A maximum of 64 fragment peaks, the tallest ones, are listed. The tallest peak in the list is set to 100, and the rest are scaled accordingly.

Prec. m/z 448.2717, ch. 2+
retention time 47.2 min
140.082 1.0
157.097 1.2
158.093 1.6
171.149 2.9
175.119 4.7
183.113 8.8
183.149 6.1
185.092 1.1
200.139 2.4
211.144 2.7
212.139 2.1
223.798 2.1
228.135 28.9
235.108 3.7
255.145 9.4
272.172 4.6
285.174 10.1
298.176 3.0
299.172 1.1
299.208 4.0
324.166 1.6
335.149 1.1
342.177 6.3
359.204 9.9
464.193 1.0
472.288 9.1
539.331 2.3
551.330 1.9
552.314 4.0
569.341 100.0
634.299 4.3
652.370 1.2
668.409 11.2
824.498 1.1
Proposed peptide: AGVVPISPR (prob. 0.99)
Calculated mass: 894.5287 Da; Precursor error: +0.2 ppm; Explained intensity: 85%; Backbone bonds with an ion: 7 of 8; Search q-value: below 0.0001; From protein: Amidase C869.01 family (KK1_025110, A0A151SDL2); Protein's organism: Cajanus cajan
Interpreted peaks: int GV = 157.097, y1-17 = 158.093, y1 = 175.119, int PI-28 = 183.149, int SP = 185.092, a3 = 200.139, int PI = 211.144, b3 = 228.135, y2-17 = 255.145, y2 = 272.172, y5^2 = 285.174, int PIS = 298.176, y3-17 = 342.177, y3 = 359.204, y4 = 472.288, y5-18 = 551.330, y5-17 = 552.314, y5 = 569.341, y6 = 668.409, y8 = 824.498

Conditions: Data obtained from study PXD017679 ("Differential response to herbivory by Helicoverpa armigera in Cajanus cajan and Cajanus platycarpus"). Organism of origin: Cajanus cajan. Sample conditions: material: leaf. The proteins had been digested by trypsin. The peptides were measured on Q Exactive HF.